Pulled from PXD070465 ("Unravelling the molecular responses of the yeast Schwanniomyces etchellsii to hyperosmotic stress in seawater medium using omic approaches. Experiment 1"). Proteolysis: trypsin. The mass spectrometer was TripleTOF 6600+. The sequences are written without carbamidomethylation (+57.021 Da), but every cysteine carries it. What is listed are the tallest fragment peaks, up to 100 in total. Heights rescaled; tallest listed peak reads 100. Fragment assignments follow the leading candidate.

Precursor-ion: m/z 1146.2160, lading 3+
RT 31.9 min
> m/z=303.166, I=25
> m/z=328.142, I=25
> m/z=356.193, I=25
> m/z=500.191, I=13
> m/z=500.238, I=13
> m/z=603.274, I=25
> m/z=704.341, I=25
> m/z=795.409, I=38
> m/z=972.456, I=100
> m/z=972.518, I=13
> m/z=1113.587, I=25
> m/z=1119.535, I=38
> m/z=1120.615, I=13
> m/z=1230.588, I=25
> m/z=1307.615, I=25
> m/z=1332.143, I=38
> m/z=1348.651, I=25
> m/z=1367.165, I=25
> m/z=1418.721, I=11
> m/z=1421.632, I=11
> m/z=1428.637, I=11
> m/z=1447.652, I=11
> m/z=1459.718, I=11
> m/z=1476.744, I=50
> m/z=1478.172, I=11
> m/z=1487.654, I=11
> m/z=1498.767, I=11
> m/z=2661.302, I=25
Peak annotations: b4 at 500.24, b14++ at 795.41, y8 at 972.46, y9 at 1119.54, y10-NH3 at 1230.59, y11 at 1348.65, b26++ at 1459.72, b13 at 1476.74
Putative IDs: {"(+42.01)-TDLQSYKPVSLSDIDSAPETQFPELNDEQK": "60%", "none of these": "40%"}
Precursor neutral mass: 3435.626 Da